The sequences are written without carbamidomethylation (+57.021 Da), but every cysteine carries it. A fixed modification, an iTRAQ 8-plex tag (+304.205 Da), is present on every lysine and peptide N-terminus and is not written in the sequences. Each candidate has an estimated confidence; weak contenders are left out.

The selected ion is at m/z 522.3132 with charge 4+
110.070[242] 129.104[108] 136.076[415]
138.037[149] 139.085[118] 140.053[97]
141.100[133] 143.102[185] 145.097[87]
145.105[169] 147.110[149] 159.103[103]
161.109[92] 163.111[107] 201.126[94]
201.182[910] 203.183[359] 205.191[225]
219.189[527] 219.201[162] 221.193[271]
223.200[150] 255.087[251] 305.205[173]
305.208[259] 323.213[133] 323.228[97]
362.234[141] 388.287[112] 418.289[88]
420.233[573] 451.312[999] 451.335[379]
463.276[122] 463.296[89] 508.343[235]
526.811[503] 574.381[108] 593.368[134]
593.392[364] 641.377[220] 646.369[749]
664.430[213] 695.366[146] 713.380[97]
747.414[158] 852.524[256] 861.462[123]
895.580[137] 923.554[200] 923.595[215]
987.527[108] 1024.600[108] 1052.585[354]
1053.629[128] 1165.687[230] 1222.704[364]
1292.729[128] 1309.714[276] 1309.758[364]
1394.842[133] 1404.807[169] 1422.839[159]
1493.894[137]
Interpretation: DKAELGSLAAAK (near certain)
PTMs: only the fixed ones; Bonds covered: 10 of 11; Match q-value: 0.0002; Order taken from the database: none
Peaks accounted for: int. SL = 201.126 | whole tag = 305.208 | b1 = 420.233 | y1 = 451.312 | b4++ = 526.811 | y3 = 593.392 | b7-H2O++ = 646.369 | y4 = 664.430 | b9++ = 747.414 | b2 = 852.524 | a3 = 895.580 | b3 = 923.595 | b4 = 1052.585 | b5 = 1165.687 | b6 = 1222.704 | b7-NH3 = 1292.729 | b7 = 1309.758 | a8 = 1394.842 | b8-H2O = 1404.807 | b8 = 1422.839 | b9 = 1493.894

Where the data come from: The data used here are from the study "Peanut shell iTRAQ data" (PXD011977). Species of origin: Arachis hypogaea. Sample conditions: run type: fraction series; material: shell; extract: high-pH reversed-phase peptide fraction; itraq channels: mixed treatment conditions. Cleaved with trypsin. Data acquired on TripleTOF 5600.